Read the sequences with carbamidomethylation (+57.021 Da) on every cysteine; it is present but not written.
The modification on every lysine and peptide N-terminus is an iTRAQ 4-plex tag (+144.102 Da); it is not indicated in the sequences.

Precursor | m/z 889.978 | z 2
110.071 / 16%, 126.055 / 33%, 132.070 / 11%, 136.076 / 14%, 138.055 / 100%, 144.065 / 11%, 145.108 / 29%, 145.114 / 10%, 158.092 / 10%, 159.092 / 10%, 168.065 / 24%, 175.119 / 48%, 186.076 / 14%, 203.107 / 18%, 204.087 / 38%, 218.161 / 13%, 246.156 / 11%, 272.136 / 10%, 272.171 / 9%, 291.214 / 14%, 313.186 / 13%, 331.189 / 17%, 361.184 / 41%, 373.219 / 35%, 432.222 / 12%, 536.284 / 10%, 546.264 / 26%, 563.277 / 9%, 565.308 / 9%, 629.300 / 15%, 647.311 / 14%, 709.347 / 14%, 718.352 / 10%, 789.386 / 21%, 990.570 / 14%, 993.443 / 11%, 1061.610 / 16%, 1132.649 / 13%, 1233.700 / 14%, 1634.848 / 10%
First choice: TDANTAALQAILYNR
Match confidence: high
Close rivals: -
Modified residues: only the fixed ones
Formula: C74[13C]3H127N22[15N]O25
Theoretical neutral mass: 1777.9444 Da
Backbone bonds with an ion: 9 of 14
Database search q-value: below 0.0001
Annotation:
136.076 → immonium Y
145.108 → tag ion
158.092 → y1-NH3
175.119 → y1
218.161 → a1
246.156 → b1
272.136 → y2-NH3
313.186 → internal ALQ
361.184 → b2
432.222 → b3
546.264 → b4
565.308 → y4
629.300 → b5-H2O
647.311 → b5
718.352 → b6
789.386 → b7
990.570 → y8
1061.610 → y9
1132.649 → y10
1233.700 → y11

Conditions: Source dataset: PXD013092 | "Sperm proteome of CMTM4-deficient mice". Species: Mus musculus. Experimental condition: material: sperm; itraq mix: Cmtm4 knockout and wild type. Protein cleavage by trypsin. Recorded on Q Exactive.